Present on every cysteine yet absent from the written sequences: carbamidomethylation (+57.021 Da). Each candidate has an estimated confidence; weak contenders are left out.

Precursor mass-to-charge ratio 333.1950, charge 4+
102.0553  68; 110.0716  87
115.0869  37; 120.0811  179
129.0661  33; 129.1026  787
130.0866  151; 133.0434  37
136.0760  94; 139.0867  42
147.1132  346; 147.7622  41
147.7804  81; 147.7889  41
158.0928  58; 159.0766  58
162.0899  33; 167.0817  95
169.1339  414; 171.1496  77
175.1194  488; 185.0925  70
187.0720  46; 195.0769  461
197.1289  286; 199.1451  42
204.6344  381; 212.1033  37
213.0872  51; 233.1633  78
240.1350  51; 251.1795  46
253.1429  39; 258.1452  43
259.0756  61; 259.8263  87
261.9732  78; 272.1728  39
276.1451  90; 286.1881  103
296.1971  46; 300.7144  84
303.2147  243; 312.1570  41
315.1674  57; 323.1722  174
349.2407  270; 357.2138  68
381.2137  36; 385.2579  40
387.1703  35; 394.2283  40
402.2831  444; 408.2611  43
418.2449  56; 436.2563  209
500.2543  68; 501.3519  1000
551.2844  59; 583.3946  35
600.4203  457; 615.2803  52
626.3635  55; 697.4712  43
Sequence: EM[Oxidation]KLDPVVVKR, probability 99%
Calculated monoisotopic mass: 1328.7486 Da
Mass error: +1.7 ppm
Intensity explained: 52%
Precursor neutral mass: 1328.751 Da
Order not fixed by the main ion series: E1-D5
Marked peaks:
102.0553  68 a1; 110.0716  87 ?
115.0869  37 ?; 120.0811  179 ?
129.0661  33 ?; 129.1026  787 ?
130.0866  151 ?; 133.0434  37 ?
136.0760  94 ?; 139.0867  42 ?
147.1132  346 ?; 147.7622  41 ?
147.7804  81 ?; 147.7889  41 ?
158.0928  58 y1-NH3; 159.0766  58 ?
162.0899  33 ?; 167.0817  95 ?
169.1339  414 int PV-CO; 171.1496  77 int VV-CO
175.1194  488 y1; 185.0925  70 ?
187.0720  46 ?; 195.0769  461 ?
197.1289  286 int PV; 199.1451  42 int VV
204.6344  381 ?; 212.1033  37 ?
213.0872  51 b2-CH4SO; 233.1633  78 y6+++
240.1350  51 ?; 251.1795  46 y4++
253.1429  39 ?; 258.1452  43 ?
259.0756  61 b2-H2O; 259.8263  87 ?
261.9732  78 ?; 272.1728  39 ?
276.1451  90 ?; 286.1881  103 y2-NH3
296.1971  46 int PVV; 300.7144  84 y5++
303.2147  243 y2; 312.1570  41 int DPV
315.1674  57 ?; 323.1722  174 ?
349.2407  270 y6++; 357.2138  68 int KLD
381.2137  36 ?; 385.2579  40 y3-NH3
387.1703  35 b3-H2O; 394.2283  40 ?
402.2831  444 y3; 408.2611  43 ?
418.2449  56 ?; 436.2563  209 ?
500.2543  68 b4-H2O; 501.3519  1000 y4
551.2844  59 ?; 583.3946  35 y5-NH3
600.4203  457 y5; 615.2803  52 b5-H2O
626.3635  55 ?; 697.4712  43 y6

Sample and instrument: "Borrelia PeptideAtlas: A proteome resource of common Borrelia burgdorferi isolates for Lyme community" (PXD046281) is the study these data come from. The sample material stems from Borreliella burgdorferi. Conditions of this sample: run type: fraction series; strain: B31-5A4; extract: total proteome, high pH reversed-phase fractionation; fraction: fraction 10.